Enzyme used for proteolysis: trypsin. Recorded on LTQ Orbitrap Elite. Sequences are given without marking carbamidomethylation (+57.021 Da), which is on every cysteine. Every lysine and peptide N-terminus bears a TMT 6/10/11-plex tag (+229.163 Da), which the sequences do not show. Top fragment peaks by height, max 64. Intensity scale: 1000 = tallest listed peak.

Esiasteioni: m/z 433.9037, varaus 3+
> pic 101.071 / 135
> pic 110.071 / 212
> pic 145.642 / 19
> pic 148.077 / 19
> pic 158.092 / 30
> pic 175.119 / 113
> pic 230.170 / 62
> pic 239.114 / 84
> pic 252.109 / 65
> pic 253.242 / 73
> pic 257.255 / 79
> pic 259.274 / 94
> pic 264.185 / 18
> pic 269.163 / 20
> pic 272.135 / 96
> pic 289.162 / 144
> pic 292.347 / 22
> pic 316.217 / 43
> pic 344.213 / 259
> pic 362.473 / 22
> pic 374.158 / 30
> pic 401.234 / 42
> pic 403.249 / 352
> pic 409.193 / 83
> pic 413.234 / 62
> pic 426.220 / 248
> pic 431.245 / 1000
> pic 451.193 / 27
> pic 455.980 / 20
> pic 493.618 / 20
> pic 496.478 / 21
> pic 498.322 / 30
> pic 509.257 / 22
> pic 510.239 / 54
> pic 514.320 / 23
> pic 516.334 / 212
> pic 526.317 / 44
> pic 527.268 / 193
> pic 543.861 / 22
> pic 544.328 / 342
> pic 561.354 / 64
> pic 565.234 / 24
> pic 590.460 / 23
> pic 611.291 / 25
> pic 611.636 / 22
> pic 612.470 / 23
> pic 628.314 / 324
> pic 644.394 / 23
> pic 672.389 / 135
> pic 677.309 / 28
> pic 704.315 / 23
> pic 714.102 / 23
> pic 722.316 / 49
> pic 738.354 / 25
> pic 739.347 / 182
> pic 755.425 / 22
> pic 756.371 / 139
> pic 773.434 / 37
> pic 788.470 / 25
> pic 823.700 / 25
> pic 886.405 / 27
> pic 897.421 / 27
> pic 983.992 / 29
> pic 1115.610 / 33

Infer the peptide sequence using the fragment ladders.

The precursor has m/z 433.9037 and charge 3+, which gives a neutral mass of 1298.689 Da.

y fragments, read from the C-terminus, starting with one water and one proton (19.018):
y1 175.119: +156.101 = R
y2 289.162: +114.043 = N
y3 426.220: +137.058 = H
y4 527.268: +101.048 = T
y5 628.314: +101.046 = T
y6 756.371: +128.057 = Q
MH+ - last y ion: 543.33 = residues left unassigned

Take a proton (1.007) as the start and read the b series from the N-terminus:
b1 344.213: +343.206 = N with the terminal +229.16
b2 431.245: +87.032 = S
b3 544.328: +113.083 = L/I
b4 672.389: +128.061 = Q
b5 773.434: +101.045 = T

Peptide: NSLQTTHNR | calculated mass: 1298.689 Da. The steps do not tell L from I, so the letters chosen there are not shown by the ladders.

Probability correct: 99%
Assignments: 101.07 Imm-Q, 110.07 Imm-H, 158.09 y1-NH3, 175.12 y1, 230.17 cleaved tag, 239.11 internal TH, 252.11 internal HN, 272.14 y2-NH3, 289.16 y2, 316.22 a1, 344.21 b1, 403.25 a2, 409.19 y3-NH3, 413.23 b2-H2O, 426.22 y3, 431.25 b2, 509.26 y4-H2O, 510.24 y4-NH3, 516.33 a3, 526.32 b3-H2O, 527.27 y4, 544.33 b3, 611.29 y5-NH3, 628.31 y5, 644.39 a4, 672.39 b4, 739.35 y6-NH3, 755.43 b5-H2O, 756.37 y6, 773.43 b5